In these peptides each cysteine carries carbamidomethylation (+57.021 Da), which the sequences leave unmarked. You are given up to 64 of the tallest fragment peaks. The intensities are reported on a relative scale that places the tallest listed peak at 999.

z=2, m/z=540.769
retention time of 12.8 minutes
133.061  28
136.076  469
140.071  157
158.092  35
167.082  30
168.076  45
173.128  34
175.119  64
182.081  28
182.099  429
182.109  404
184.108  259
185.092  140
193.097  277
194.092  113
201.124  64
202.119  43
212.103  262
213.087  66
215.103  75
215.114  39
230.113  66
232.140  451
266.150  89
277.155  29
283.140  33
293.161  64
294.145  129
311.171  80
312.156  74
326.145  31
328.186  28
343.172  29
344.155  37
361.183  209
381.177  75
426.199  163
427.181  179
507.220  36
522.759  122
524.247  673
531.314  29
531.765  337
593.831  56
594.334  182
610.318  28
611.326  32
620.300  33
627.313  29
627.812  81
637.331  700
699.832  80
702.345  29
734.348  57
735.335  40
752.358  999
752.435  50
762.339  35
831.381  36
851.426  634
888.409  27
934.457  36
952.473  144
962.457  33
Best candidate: QTVDLYEGR [99%]
Modifications: none
Theoretical neutral mass: 1079.5247 Da
Explained intensity: 67%
Bond coverage: 8 of 8
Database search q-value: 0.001
Precursor neutral mass: 1079.523 Da
Cleavage: one end was not made by the enzyme
Order taken from the database: none
Marked peaks: 136.076 (imm Y), 158.092 (y1-NH3), 173.128 (internal TV-CO), 175.119 (y1), 201.124 (internal TV), 202.119 (a2), 212.103 (b2-H2O), 213.087 (b2-NH3), 215.103 (internal VD), 215.114 (y2-NH3), 230.113 (b2), 232.140 (y2), 277.155 (internal LY), 311.171 (b3-H2O), 312.156 (b3-NH3), 328.186 (internal VDL), 343.172 (y3-H2O), 344.155 (y3-NH3), 361.183 (y3), 426.199 (b4-H2O), 427.181 (b4-NH3), 507.220 (y4-NH3), 524.247 (y4), 531.765 (p-H2O 2+), 620.300 (y5-NH3), 637.331 (y5), 702.345 (b6-H2O), 734.348 (y6-H2O), 735.335 (y6-NH3), 752.358 (y6), 831.381 (b7-H2O), 851.426 (y7), 888.409 (b8-H2O), 934.457 (y8-H2O), 952.473 (y8)

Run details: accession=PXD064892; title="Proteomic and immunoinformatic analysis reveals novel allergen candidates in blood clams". The peptides come from proteins digested with trypsin. Spectrometer: Orbitrap Exploris 240.